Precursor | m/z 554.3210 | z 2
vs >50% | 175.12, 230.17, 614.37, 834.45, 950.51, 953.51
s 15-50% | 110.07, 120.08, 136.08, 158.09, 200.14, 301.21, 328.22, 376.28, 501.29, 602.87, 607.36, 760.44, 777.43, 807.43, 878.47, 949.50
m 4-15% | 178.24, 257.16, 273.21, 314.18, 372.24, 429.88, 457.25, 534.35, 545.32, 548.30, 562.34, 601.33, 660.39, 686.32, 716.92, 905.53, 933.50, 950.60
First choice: [TMT6plex]-AAEIYGVR - almost certain, 99%
Modified residues: a TMT 6/10/11-plex tag on the N-terminus | Monoisotopic mass: 1106.6287 Da | Matched intensity: 48% | Backbone bonds with an ion: 7 of 7 | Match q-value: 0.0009 | Precursor neutral mass: 1106.627 Da | Order taken from the database: none
Peaks accounted for: 136.08: Imm-Y, 158.09: y1-NH3, 175.12: y1, 230.17: cleaved tag, 257.16: y2-NH3, 273.21: a1, 301.21: b1, 314.18: y3-NH3, 372.24: b2, 501.29: b3, 545.32: prec-H2O++, 607.36: y5, 614.37: b4, 777.43: b5, 807.43: y7, 834.45: b6

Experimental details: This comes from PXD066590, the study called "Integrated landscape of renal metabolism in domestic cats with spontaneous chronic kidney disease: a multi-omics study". The sample was obtained from Felis catus. Recorded for this sample: material: kidney medulla. The proteins were cleaved with trypsin. The measurements were made on Orbitrap Fusion Lumos.